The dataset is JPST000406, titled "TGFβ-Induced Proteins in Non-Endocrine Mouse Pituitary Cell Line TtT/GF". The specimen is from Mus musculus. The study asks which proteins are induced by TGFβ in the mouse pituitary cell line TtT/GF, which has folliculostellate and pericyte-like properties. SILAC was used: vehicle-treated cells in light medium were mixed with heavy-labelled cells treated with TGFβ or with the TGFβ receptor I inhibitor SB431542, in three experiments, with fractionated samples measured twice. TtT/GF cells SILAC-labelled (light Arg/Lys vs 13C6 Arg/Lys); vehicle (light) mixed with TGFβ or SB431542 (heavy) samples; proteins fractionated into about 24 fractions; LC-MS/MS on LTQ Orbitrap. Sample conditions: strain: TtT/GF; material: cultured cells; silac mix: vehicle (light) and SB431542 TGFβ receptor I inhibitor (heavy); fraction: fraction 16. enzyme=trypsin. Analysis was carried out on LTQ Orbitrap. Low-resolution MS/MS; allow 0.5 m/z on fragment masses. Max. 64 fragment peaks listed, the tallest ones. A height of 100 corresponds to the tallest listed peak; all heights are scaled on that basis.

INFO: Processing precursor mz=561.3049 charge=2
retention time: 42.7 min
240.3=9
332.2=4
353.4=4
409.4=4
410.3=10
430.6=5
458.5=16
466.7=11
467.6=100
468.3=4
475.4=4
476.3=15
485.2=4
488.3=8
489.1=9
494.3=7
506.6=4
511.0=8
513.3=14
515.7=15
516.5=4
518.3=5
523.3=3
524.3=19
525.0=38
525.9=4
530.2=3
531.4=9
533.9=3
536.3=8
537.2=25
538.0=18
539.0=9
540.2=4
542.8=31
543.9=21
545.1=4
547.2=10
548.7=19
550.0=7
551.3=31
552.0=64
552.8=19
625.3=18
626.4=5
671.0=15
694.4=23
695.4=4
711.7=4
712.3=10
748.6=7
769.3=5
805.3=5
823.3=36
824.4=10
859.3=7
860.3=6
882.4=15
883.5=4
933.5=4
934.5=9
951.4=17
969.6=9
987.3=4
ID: GIQEHFGLSK(+6.02)
Reliability: 99%
Lower-ranked matches: none
Modified residues: a heavy SILAC label on K10
Theoretical neutral mass: 1120.5972 Da
Bond coverage: 6 of 9
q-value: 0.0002
Order not shown by the fragments: G1-I2, H5-F6, S9-K10
Fragment assignments: y4 = 410.3, a5 = 537.2, b5-H2O = 547.2, precursor-H2O++ = 552.0, y6 = 694.4, b6 = 712.3, b7 = 769.3, y7-H2O = 805.3, y7 = 823.3, y7 13C = 824.4, b8 = 882.4, b8 13C = 883.5, y8-H2O = 933.5, y8-NH3 = 934.5, y8 = 951.4